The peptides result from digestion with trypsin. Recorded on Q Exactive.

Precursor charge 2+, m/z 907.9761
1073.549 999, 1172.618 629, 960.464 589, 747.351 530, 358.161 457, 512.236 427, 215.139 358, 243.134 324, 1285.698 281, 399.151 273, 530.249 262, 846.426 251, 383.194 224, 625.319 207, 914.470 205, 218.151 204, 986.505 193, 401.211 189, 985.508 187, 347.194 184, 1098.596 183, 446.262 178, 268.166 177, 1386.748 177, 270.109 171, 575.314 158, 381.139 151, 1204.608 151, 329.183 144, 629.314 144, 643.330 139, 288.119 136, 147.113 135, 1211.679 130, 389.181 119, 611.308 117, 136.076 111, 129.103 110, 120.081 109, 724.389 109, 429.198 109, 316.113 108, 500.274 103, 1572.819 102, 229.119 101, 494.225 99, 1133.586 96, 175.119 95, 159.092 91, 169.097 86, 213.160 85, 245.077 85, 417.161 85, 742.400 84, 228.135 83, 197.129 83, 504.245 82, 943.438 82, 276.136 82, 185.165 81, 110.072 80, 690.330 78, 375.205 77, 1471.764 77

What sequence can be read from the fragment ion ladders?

The precursor, m/z 907.9761 with charge state 2+, has neutral mass 1813.938 Da.

y ladder as read from the C-terminus, with water plus a proton (19.018) as the base:
y1 147.113: +128.095 = K
y2 218.151: +71.038 = A
y3 347.194: +129.043 = E
y4 446.262: +99.068 = V
y6 690.330: +244.068 = possibly D + E (order not shown)
y7 747.351: +57.021 = G
y8 846.426: +99.075 = V
y9 960.464: +114.038 = N
y10 1073.549: +113.085 = L/I
y11 1172.618: +99.069 = V
y12 1285.698: +113.080 = L/I
y13 1386.748: +101.050 = T
y? 1572.819: +186.071 = possibly W, or A + D, or E + G (order not shown)
Delta mass, final y ion to intact peptide (MH+): 242.13 = possibly E + L/I, or K + N (order not shown)

Start at 1.007 (a proton) and follow the b series from the N-terminus:
b2 243.134: +242.127 = possibly E + L/I, or K + N (order not shown)
b3 358.161: +115.027 = D
b4 429.198: +71.037 = A
b5 530.249: +101.051 = T
b6 643.330: +113.081 = L/I
b7 742.400: +99.070 = V

Partial sequence: [242.127]DATLVLNVG[244.068]VEAK. Any L could be I.

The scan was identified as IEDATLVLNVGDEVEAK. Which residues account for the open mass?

IE weighs 242.127, for the gap of 242.127.
DE weighs 244.070, for the gap of 244.068.
Peptide mass: 1813.931 Da (calculated).

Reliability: 0.99
Marked peaks:
1073.55 y10
1172.62 y11
960.46 y9
747.35 y7
358.16 b3
512.24 b5-H2O
215.14 a2
243.13 b2
1285.70 y12
530.25 b5
846.43 y8
625.32 b6-H2O
218.15 y2
347.19 y3
446.26 y4
1386.75 y13
270.11 int. DAT-H2O
329.18 y3-H2O
643.33 b6
288.12 int. DAT
147.11 y1
129.10 y1-H2O
724.39 b7-H2O
429.20 b4
316.11 int. EDA
1572.82 y15
229.12 int. EV
213.16 int. LV
245.08 int. ED
417.16 int. EDAT
742.40 b7
228.14 int. LN
943.44 y9-NH3
185.17 int. LV-CO
690.33 y6
Another precursor seems to contribute: QFVEVIIAPNVTQEAR/2 at m/z 907.50, with y1 175.12, b2 276.14, b3 375.21, b4 504.25, y8 914.47, y9 985.51, y10 1098.60, y11 1211.68